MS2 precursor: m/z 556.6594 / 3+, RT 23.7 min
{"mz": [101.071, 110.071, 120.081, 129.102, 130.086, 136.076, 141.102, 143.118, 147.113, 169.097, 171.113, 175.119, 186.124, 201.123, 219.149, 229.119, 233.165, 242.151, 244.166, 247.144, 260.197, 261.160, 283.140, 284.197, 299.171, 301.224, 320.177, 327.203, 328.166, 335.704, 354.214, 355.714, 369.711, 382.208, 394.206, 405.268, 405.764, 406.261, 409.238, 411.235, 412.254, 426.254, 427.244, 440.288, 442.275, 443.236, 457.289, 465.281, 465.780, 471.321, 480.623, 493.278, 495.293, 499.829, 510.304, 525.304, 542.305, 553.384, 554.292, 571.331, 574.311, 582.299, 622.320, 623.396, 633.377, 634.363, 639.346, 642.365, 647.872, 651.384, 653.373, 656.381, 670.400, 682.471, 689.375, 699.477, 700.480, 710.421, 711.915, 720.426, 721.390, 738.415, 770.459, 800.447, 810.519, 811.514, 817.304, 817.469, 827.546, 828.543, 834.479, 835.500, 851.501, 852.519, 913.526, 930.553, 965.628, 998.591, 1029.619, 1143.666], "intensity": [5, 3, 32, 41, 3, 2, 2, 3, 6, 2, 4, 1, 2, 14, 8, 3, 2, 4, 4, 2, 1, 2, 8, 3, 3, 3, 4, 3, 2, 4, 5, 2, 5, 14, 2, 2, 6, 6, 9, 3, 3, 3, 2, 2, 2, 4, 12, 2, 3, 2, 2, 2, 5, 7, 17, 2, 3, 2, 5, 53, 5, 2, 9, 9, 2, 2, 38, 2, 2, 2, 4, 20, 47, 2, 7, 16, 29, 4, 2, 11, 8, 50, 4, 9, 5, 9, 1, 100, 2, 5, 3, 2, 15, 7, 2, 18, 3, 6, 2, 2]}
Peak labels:
147.11,y1
244.17,y2
457.29,y4
571.33,y5
670.40,y6
335.70,y6++
817.47,y7
409.24,y7++
930.55,y8
465.78,y8++
1029.62,y9
1143.67,y10
656.38,y12++
720.43,y13++
480.62,y13+++
229.12,b2
525.30,b5
639.35,b6
320.18,b6++
738.42,b7
369.71,b7++
851.50,b8
426.25,b8++
129.10,y1-H2O
130.09,y1-NH3
653.37,y6-NH3
800.45,y7-NH3
913.53,y8-NH3
647.87,y12-NH3++
711.92,y13-NH3++
622.32,b6-NH3
721.39,b7-NH3
834.48,b8-NH3
201.12,a2
710.42,a7
141.10,int PA-CO
169.10,int PA
219.15,int FV-CO
233.17,int IF-CO
247.14,int FV
261.16,int IF
283.14,int PAN
327.20,int NVI
382.21,int PANV
411.24,int KPAN
427.24,int VNGR
495.29,int PANVI
642.37,int PANVIF
120.08,Imm-F
Leading candidate: DIKPANVIFVNGRPK (99%)
PTMs: none
Theoretical neutral mass: 1666.9519 Da
Precursor mass error: +2.7 ppm
Bonds covered: 11 of 14
Species: Akkermansia muciniphila
Observed mass: 1666.956 Da
Stretches of unproven order: D1-I2, P4-A5, G12-R13

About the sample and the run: Sample organism: Akkermansia muciniphila ATCC BAA-835. The peptides result from digestion with trypsin. The peptide ions were fragmented by HCD; the mass spectrometer was Orbitrap Exploris 480.